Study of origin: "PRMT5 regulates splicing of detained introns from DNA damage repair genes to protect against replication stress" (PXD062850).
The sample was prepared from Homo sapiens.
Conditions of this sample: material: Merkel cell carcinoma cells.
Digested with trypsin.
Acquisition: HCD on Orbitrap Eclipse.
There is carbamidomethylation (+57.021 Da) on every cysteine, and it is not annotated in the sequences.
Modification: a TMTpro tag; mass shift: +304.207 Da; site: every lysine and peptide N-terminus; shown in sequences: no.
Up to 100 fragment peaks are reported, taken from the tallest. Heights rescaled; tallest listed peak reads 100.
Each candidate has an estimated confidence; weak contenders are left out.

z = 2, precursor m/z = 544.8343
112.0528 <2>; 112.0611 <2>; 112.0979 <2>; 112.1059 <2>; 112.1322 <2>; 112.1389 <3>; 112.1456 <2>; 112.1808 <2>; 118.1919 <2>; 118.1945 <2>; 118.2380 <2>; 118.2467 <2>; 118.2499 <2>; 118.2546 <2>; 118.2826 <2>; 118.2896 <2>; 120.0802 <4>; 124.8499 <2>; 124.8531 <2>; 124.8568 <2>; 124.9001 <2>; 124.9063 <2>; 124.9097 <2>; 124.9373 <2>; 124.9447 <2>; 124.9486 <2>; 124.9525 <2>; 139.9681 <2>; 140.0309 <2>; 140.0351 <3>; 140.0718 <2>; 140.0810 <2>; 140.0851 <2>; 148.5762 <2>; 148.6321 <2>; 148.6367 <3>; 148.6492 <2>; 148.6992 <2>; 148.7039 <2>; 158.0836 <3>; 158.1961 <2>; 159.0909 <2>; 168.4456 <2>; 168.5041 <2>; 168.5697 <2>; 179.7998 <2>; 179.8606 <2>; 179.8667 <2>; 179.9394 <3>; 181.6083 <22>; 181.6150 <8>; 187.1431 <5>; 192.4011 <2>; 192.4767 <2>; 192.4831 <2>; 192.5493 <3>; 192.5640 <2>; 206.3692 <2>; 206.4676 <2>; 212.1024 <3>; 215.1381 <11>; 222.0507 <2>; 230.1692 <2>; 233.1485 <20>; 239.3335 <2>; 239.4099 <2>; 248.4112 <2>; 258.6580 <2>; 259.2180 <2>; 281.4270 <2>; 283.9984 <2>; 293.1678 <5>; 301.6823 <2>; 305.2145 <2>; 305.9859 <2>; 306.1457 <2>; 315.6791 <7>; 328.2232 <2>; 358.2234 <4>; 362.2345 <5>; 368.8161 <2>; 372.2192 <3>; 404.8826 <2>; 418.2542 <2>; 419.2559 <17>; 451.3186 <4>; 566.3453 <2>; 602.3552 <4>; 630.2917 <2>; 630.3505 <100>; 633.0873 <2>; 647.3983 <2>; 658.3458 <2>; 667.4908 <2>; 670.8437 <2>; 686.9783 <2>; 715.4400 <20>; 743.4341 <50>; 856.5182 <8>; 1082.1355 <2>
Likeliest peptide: GGPNIITL
Estimated probability: 95%
Molecular formula: C43[13C]7H86N10[15N]2O14; Calculated monoisotopic mass: 1087.6562 Da; Precursor mass error: -2.0 ppm; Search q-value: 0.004; Observed mass: 1087.654 Da; Residues the ladder does not order: P3-N4, T7-L8
Peaks accounted for: 212.1024: PN internal; 215.1381: y2-H2O; 233.1485: y2; 305.2145: tag ion; 328.2232: y3-H2O; 362.2345: b1; 419.2559: b2; 602.3552: a4; 630.3505: b4; 715.4400: a5; 743.4341: b5; 856.5182: b6